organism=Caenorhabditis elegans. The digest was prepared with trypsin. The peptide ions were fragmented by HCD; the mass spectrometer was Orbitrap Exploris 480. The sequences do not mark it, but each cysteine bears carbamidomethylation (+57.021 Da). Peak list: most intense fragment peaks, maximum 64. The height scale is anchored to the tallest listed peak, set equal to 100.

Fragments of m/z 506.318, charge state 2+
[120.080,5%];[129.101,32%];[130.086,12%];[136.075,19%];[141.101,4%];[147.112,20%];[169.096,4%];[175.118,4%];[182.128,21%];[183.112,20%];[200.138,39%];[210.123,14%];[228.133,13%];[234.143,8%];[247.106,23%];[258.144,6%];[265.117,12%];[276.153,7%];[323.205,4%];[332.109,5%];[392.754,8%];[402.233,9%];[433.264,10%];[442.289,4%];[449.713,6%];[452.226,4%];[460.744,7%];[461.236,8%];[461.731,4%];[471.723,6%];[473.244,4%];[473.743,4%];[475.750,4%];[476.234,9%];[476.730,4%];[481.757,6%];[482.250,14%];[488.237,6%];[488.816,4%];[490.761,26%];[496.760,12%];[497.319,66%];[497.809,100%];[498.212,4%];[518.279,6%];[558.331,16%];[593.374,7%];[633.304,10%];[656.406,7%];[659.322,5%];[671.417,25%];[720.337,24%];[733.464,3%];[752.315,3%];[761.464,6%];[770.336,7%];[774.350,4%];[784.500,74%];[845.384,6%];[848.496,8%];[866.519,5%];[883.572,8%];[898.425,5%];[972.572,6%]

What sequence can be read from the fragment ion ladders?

Precursor m/z = 506.318, charge = 2+, neutral mass = 1010.621 Da.

From the C-terminus, the y series, with water plus one proton (19.018) as its origin:
y1 147.112: +128.094 = K
y2 234.143: +87.031 = S
y4 402.233: +168.090 = a gap consistent with A + P
y5 558.331: +156.098 = R
y6 671.417: +113.086 = L/I
y7 784.500: +113.083 = L/I
y8 883.572: +99.072 = V
From the last y ion to the intact peptide (MH+): 128.06 = Q

Together the steps give QVLLR(168.090 Da)SK, with each open stretch written as its mass. Any L could be I.

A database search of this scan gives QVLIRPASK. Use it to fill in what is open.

Gap 168.090 -> PA (168.090)
Its calculated mass is 1010.624 Da, and the precursor gives 1010.621.

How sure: high, 99%
Identified fragments: 129.101 = y1-H2O, 130.086 = y1-NH3, 141.101 = int PA-CO, 147.112 = y1, 169.096 = int PA, 200.138 = a2, 210.123 = b2-H2O, 228.133 = b2, 234.143 = y2, 323.205 = b3-H2O, 392.754 = y7^2, 402.233 = y4, 433.264 = b8^2, 442.289 = y8^2, 558.331 = y5, 593.374 = b5-NH3, 671.417 = y6, 761.464 = b7-NH3, 784.500 = y7, 848.496 = b8-NH3, 883.572 = y8